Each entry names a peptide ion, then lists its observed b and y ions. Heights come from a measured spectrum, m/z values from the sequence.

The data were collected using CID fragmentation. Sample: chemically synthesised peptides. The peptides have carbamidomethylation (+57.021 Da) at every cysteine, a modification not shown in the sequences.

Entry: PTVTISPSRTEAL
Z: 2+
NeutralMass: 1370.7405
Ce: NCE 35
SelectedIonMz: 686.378
mzs: [298.176, 399.224, 430.727, 433.229, 470.267, 487.269, 512.308, 520.790, 585.312, 587.327, 589.330, 599.340, 620.830, 637.851, 676.362, 773.415, 860.447, 939.526, 973.531, 1040.573, 1074.579, 1169.616, 1173.647, 1274.695]
intensities: [4, 10, 4, 1, 1, 1, 13, 1, 24, 2, 2, 11, 40, 3, 5, 51, 100, 3, 20, 3, 29, 3, 10, 2]
annotation: ["b3+", "b4+", "y8++", "y4+", "b9++", "y9++", "b5+", "b10++", "b11++", "y11++", "y5+", "b6+", "b12++", "y12++", "y6+", "y7+", "y8+", "b9+", "y9+", "b10+", "y10+", "b11+", "y11+", "y12+"]

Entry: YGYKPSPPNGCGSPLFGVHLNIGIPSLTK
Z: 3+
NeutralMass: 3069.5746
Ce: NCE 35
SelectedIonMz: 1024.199
mzs: [348.671, 358.221, 384.155, 414.763, 445.724, 448.277, 512.250, 528.327, 545.329, 596.856, 609.303, 611.271, 639.782, 646.390, 658.413, 674.901, 683.298, 696.335, 715.435, 731.825, 748.435, 788.367, 793.388, 804.977, 828.519, 853.504, 861.901, 890.441, 897.020, 925.530, 939.946, 942.562, 1004.484, 1005.546, 1008.475, 1034.056, 1055.646, 1061.505, 1065.017, 1091.078, 1122.039, 1139.604, 1178.581, 1188.131, 1192.705, 1207.092, 1221.536, 1231.647, 1263.634, 1278.557, 1280.173, 1291.773, 1312.160, 1344.221, 1348.795, 1355.676, 1365.589, 1412.218, 1454.263, 1462.642, 1495.863, 1575.726, 1706.000, 1722.794, 1779.816, 1878.884]
intensities: [1, 2, 5, 1, 3, 2, 6, 3, 31, 5, 3, 2, 2, 3, 5, 3, 3, 11, 15, 3, 5, 2, 2, 4, 8, 10, 4, 5, 14, 10, 7, 23, 4, 100, 18, 2, 18, 2, 21, 4, 17, 6, 19, 48, 18, 6, 3, 12, 57, 6, 74, 4, 3, 2, 11, 5, 8, 5, 5, 5, 6, 3, 4, 2, 2, 4]
annotation: ["b6++", "y7++", "b3+", "y8++", "b8++", "y4+", "b4+", "y10++", "y5+", "y11++", "b5+", "b11++", "b12++", "y12++", "y6+", "y13++", "b13++", "b6+", "y7+", "b14++", "y14++", "b15++", "b7+", "y15++", "y8+", "y16++", "b16++", "b8+", "y17++", "y18++", "b18++", "y9+", "b9+", "y19++", "b19++", "y20++", "y10+", "b10+", "b20++", "y21++", "b21++", "y22++", "b22++", "y23++", "y11+", "b23++", "b11+", "y24++", "b24++", "b12+", "y25++", "y12+", "b25++", "y26++", "y13+", "b26++", "b13+", "b27++", "y28++", "b14+", "y14+", "b15+", "y16+", "b16+", "b17+", "b18+"]

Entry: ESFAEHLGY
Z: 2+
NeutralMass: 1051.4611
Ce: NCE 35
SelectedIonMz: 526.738
mzs: [182.081, 217.082, 239.103, 245.126, 345.166, 352.187, 364.150, 418.701, 435.187, 436.201, 462.217, 489.246, 564.230, 618.288, 689.325, 701.289, 814.373, 836.394, 871.394]
intensities: [100, 6, 28, 2, 6, 17, 4, 43, 27, 37, 3, 85, 3, 88, 51, 4, 6, 32, 55]
annotation: ["y1+", "b2+", "y2+", "y4++", "y6++", "y3+", "b3+", "y7++", "b4+", "b8++", "y8++", "y4+", "b5+", "y5+", "y6+", "b6+", "b7+", "y7+", "b8+"]

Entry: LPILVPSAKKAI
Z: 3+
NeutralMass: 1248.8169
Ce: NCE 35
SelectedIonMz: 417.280
mzs: [211.144, 324.228, 357.729, 407.263, 463.805, 520.347, 536.381, 559.868, 568.874, 714.451]
intensities: [11, 5, 18, 11, 34, 90, 2, 8, 100, 13]
annotation: ["b2+", "b3+", "y7++", "y8++", "y9++", "y10++", "b5+", "b11++", "y11++", "y7+"]

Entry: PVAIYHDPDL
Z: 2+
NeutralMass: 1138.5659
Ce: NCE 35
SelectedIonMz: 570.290
mzs: [197.128, 247.129, 268.166, 298.637, 341.190, 344.182, 381.250, 398.703, 447.229, 459.209, 472.230, 504.743, 521.764, 544.313, 596.267, 681.372, 759.331, 796.399, 872.415, 893.452, 943.452, 1008.479, 1042.520]
intensities: [16, 4, 18, 2, 2, 36, 9, 6, 6, 16, 3, 83, 3, 13, 10, 15, 30, 64, 20, 2, 100, 9, 7]
annotation: ["b2+", "y2+", "b3+", "y5++", "b6++", "y3+", "b4+", "b7++", "b8++", "y4+", "y8++", "b9++", "y9++", "b5+", "y5+", "b6+", "y6+", "b7+", "y7+", "b8+", "y8+", "b9+", "y9+"]

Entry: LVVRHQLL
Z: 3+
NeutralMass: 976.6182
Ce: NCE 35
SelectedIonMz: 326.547
mzs: [132.102, 213.160, 245.186, 255.655, 303.198, 312.228, 367.227, 383.240, 423.769, 432.774]
intensities: [6, 10, 2, 5, 7, 3, 28, 100, 36, 71]
annotation: ["y1+", "b2+", "y2+", "y4++", "b5++", "b3+", "b6++", "y6++", "b7++", "y7++"]

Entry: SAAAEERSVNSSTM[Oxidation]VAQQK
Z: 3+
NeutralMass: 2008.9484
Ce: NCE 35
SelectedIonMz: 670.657
mzs: [230.114, 275.171, 301.151, 360.689, 403.230, 411.213, 430.193, 451.222, 474.267, 498.245, 508.244, 551.760, 555.266, 559.236, 573.336, 595.276, 604.801, 645.800, 648.317, 715.337, 719.317, 720.371, 726.367, 768.852, 790.888, 802.369, 804.370, 821.419, 855.410, 868.399, 890.928, 901.437, 908.451, 926.447, 932.429, 995.483, 1015.480, 1102.512, 1109.526, 1189.544]
intensities: [6, 6, 3, 6, 32, 10, 3, 13, 52, 13, 13, 26, 32, 3, 29, 16, 6, 13, 19, 6, 26, 29, 10, 87, 32, 10, 100, 35, 32, 55, 55, 29, 13, 84, 52, 10, 13, 10, 16, 6]
annotation: ["b3+", "y2+", "b4+", "y6++", "y3+", "y7++", "b5+", "b9++", "y4+", "y9++", "b10++", "b11++", "y10++", "b6+", "y5+", "b12++", "y11++", "b13++", "y12++", "b7+", "b14++", "y6+", "y13++", "b15++", "y14++", "b8+", "b16++", "y7+", "y15++", "b17++", "y16++", "b9+", "y8+", "y17++", "b18++", "y9+", "b10+", "b11+", "y10+", "b12+"]

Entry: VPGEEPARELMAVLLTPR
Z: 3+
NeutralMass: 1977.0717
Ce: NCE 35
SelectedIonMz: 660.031
mzs: [197.128, 243.655, 254.150, 272.172, 300.197, 349.732, 373.219, 383.193, 385.250, 418.717, 450.770, 483.238, 486.303, 507.312, 512.235, 539.780, 599.388, 605.300, 609.288, 640.819, 649.884, 680.325, 685.403, 690.353, 698.456, 733.929, 746.895, 769.493, 798.451, 803.437, 836.426, 853.961, 862.972, 891.483, 900.534, 902.487, 940.009, 965.469, 1013.618, 1078.553, 1209.593, 1280.630]
intensities: [4, 5, 3, 9, 3, 1, 31, 6, 5, 3, 3, 4, 61, 5, 10, 18, 73, 30, 8, 100, 13, 6, 6, 43, 36, 44, 22, 25, 34, 22, 8, 19, 10, 95, 10, 8, 17, 3, 1, 5, 3, 4]
annotation: ["b2+", "y4++", "b3+", "y2+", "y5++", "y6++", "y3+", "b4+", "y7++", "b8++", "y8++", "b9++", "y4+", "y9++", "b5+", "b10++", "y5+", "b11++", "b6+", "b12++", "y11++", "b7+", "y12++", "b13++", "y6+", "y13++", "b14++", "y7+", "y14++", "b15++", "b8+", "b16++", "y15++", "y16++", "y8+", "b17++", "y17++", "b9+", "y9+", "b10+", "b11+", "b12+"]

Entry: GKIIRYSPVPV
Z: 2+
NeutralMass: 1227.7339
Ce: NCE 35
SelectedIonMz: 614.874
mzs: [215.139, 411.260, 412.292, 458.274, 498.292, 507.808, 522.316, 556.335, 568.393, 586.364, 731.456, 817.457, 818.488, 930.541, 1014.609, 1043.625]
intensities: [33, 2, 2, 2, 4, 19, 1, 20, 3, 3, 2, 2, 8, 4, 100, 5]
annotation: ["y2+", "y4+", "b4+", "b8++", "y5+", "b9++", "y9++", "b10++", "b5+", "y10++", "b6+", "y7+", "b7+", "y8+", "b9+", "y9+"]

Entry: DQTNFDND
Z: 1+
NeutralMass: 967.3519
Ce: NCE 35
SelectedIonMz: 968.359
mzs: [345.140, 363.115, 459.183, 510.183, 606.252, 624.226, 721.279, 725.274, 835.322, 853.332]
intensities: [4, 4, 8, 17, 100, 26, 49, 77, 28, 3]
annotation: ["b3+", "y3+", "b4+", "y4+", "b5+", "y5+", "b6+", "y6+", "b7+", "y7+"]

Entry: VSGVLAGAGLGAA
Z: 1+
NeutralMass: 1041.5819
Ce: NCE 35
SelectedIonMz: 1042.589
mzs: [459.256, 516.278, 527.319, 584.340, 587.315, 655.377, 700.399, 712.399, 825.483, 856.489, 882.504, 953.541]
intensities: [1, 10, 2, 3, 8, 15, 8, 13, 56, 4, 29, 100]
annotation: ["y6+", "y7+", "b6+", "b7+", "y8+", "b8+", "y9+", "b9+", "b10+", "y11+", "b11+", "b12+"]